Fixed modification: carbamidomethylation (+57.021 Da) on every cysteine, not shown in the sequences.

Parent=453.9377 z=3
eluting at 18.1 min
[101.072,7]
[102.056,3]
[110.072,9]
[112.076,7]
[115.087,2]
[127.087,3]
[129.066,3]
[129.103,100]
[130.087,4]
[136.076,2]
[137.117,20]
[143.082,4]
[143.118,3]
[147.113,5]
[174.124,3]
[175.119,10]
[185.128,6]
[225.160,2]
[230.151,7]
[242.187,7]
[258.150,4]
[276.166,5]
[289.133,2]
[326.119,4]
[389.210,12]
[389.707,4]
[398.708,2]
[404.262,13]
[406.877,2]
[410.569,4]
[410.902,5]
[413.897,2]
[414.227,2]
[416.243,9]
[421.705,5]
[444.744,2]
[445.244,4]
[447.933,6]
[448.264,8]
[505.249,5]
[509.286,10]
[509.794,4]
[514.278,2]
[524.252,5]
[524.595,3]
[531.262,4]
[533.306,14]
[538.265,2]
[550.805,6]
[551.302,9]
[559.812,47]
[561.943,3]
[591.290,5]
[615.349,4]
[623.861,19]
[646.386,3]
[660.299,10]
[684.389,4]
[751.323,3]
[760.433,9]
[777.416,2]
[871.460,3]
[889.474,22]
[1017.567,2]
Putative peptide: LKTKENLEKTR
Match confidence: 0.99
Competing matches: n/a
PTMs: none; Calculated monoisotopic mass: 1358.7882 Da; Precursor mass error: +2.3 ppm; Share of listed intensity explained: 45%; Protein match: Caveolae-associated protein 1 (CAVIN1, Q6NZI2); Location: 257-267; Residues the ladder does not order: none
Marked peaks:
y9++: 559.81
y7: 889.47
y10++: 623.86
y4: 533.31
y3: 404.26
y1: 175.12
y8++: 509.29
y6: 760.43
y9-NH3++: 551.30
y10+++: 416.24
prec-NH3+++: 448.26
internal-KT: 230.15
b2: 242.19
y9-H2O++: 550.81
prec-H2O+++: 447.93
y2: 276.17
y10-NH3++: 615.35
y4-H2O++: 258.15
y7++: 445.24
y5: 646.39
immonium E: 102.06
y7-H2O: 871.46
y8: 1017.57
b2-NH3: 225.16

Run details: This sample is of Homo sapiens origin. The sample: material: prostate tissue, FFPE radical prostatectomy; extract: whole cell protein extract, FASP digest; method: super-SILAC spike-in, SAX fractionation, Q Exactive. The protein sample was treated with trypsin for digestion. Fragmentation type: HCD.